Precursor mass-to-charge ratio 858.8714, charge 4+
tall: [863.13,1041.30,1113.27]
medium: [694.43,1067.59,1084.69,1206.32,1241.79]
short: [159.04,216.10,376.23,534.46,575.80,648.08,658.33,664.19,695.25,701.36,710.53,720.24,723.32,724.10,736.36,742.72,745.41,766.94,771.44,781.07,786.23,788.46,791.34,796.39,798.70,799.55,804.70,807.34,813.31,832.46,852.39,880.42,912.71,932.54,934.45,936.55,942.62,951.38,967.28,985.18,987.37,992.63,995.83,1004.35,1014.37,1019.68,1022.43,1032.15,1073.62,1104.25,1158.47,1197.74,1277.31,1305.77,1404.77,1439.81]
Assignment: SQC(+57.02)C(+57.02)SSLGAAWGSPC(+57.02)VPC(+57.02)ERDPIC(+57.02)SKGYSR
Est. probability: 0.90
Could also be: none
Modified residues: carbamidomethylation on C3, carbamidomethylation on C4, carbamidomethylation on C15, carbamidomethylation on C18 and carbamidomethylation on C24; Precursor mass error: -0.3 ppm; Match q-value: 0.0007; Protein match: Fibrillin-1 isoform X1 (FBN1, A0ABM5EYF8); Measured neutral mass: 3431.456 Da; Residues whose order the peaks leave open: S1-Q2, C4-L7, P17-D21, P22-R30
Identified fragments: {"159.04": "W immonium", "216.10": "b2", "376.23": "b3", "534.46": "y9^2+", "694.43": "y17^3+", "796.39": "b15-H2O^2+", "798.70": "y20-H2O^3+ or y20-NH3^3+", "804.70": "y20^3+", "863.13": "y14^2+", "880.42": "b8", "912.71": "y15^2+", "951.38": "b9", "992.63": "y16^2+", "1004.35": "b10-H2O", "1022.43": "b10", "1041.30": "y17^2+", "1067.59": "y9", "1084.69": "y18^2+", "1104.25": "y19-H2O^2+", "1113.27": "y19^2+", "1206.32": "y20^2+", "1241.79": "y21^2+", "1277.31": "y22^2+", "1305.77": "y23^2+"}

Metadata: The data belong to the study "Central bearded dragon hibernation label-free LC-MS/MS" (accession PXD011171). The sample is from Pogona vitticeps. Protease used: trypsin. The mass spectrometer used for acquisition was Orbitrap Fusion Lumos. MS2 resolution: low (0.5 m/z tolerance).